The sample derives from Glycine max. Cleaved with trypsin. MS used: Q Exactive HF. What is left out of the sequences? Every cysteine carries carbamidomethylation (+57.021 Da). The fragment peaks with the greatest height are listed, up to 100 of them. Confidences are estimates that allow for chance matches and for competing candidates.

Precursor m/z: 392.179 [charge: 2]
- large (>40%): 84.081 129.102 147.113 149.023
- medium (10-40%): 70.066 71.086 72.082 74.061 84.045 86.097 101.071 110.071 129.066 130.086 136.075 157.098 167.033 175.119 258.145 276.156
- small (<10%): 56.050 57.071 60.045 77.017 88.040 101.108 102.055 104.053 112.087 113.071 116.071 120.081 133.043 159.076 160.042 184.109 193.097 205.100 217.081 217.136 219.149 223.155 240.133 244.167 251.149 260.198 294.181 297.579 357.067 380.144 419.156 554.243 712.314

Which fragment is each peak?
y1 147.113
y2 276.156
y4 554.243
y6 712.314
b2 129.066
y1-H2O 129.102
y1-NH3 130.086
y2-H2O 258.145
a2 101.071
internal-TYD 380.144
T immonium 74.061
E-H2O immonium 84.045
K-NH3 immonium 84.081
D immonium 88.040
K immonium 101.108
E immonium 102.055
Y immonium 136.075

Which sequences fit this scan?
AGTYDEK (confidence 98%)